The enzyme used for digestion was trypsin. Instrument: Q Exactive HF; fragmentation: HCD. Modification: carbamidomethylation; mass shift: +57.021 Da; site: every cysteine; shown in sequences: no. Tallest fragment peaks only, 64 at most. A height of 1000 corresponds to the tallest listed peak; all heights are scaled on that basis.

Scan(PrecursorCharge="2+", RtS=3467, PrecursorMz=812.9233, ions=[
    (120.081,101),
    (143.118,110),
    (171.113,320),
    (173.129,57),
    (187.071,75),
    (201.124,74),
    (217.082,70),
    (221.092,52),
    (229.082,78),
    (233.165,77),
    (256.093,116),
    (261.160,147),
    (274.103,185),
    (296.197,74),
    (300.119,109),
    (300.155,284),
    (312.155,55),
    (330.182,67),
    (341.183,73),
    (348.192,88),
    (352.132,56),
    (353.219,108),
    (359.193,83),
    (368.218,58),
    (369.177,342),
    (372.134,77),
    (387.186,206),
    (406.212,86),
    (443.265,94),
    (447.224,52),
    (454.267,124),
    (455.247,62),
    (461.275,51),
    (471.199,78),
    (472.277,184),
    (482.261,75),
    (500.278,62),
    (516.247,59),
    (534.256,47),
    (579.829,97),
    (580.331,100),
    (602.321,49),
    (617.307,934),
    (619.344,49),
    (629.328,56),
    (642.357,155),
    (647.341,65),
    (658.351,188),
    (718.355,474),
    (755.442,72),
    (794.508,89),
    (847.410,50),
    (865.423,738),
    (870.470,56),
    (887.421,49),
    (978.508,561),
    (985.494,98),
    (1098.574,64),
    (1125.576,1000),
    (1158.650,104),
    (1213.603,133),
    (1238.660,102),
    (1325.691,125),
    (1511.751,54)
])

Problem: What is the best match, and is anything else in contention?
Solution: IGESIFLFTPNCVK [99%]

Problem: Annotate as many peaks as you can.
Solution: 1125.576 y9 | 617.307 y5 | 865.423 y7 | 978.508 y8 | 718.355 y6 | 369.177 b4-18 | 171.113 b2 | 300.155 b3 | 387.186 b4 | 274.103 int(GES) | 261.160 int(IF) | 1325.691 y11 | 256.093 int(GES-18) | 143.118 a2 | 1238.660 y10 | 120.081 immonium F | 348.192 int(SIF) | 406.212 y3 | 359.193 a4 | 471.199 int(PNCV) | 233.165 int(IF-28) | 372.134 int(PNC) | 482.261 b5-18 | 187.071 int(GE) | 201.124 int(SI) | 217.082 int(ES) | 330.182 int(SIF-18) | 647.341 b6 | 173.129 int(SI-28) | 629.328 b6-18 | 1511.751 y13 | 461.275 int(SIFL) | 847.410 y7-18 | 619.344 a6

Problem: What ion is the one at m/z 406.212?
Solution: Peak m/z 406.212 -> y3: the last 3 residues (CVK), charge 1+.

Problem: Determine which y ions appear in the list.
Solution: y3, y5, y6, y7, y8, y9, y10, y11 and y13.

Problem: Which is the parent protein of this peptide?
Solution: Cell division protein SepF (sepF, P73376), residues 138 to 151.

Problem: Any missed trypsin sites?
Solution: Missed cleavages: none.